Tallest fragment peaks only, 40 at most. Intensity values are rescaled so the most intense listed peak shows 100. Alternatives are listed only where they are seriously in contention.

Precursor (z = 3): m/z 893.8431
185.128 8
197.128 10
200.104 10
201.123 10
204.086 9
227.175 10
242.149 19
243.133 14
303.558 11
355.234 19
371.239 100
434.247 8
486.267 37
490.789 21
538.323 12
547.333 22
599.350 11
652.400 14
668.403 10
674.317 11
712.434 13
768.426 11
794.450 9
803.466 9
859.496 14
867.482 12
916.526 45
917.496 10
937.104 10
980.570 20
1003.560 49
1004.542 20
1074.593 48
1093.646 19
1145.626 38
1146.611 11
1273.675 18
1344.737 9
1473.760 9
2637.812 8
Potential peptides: {"QLLSPGTAVILLEAQAASGFLLDPVR": "very high"}
Modified residues: none | Share of listed intensity explained: 73% | Cleavages seen: 18 of 25 | Precursor neutral mass: 2678.507 Da | Order taken from the database: Q1-L2, S4-A8, P24-R26
Fragment annotation: internal PV at 197.128; internal AQ at 200.104; internal LS at 201.123; internal LL at 227.175; b2 at 242.149; internal LE at 243.133; b3 at 355.234; y3 at 371.239; y4 at 486.267; y5 at 599.350; y6 at 712.434; b8 at 768.426; y7 at 859.496; b9 at 867.482; y8 at 916.526; b10 at 980.570; y9 at 1003.560; y10 at 1074.593; b11 at 1093.646; y11 at 1145.626; y12 at 1273.675; y13 at 1344.737; y14 at 1473.760

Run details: Sample organism: Bos taurus. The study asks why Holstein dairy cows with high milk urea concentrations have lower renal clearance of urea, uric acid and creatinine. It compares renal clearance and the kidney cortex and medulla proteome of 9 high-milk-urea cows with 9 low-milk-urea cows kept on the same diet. Experimental condition: strain: German Holstein; material: kidney cortex and medulla; medium: total mixed ration, 15% crude protein. Proteins were proteolysed with trypsin. Measured on Q Exactive HF.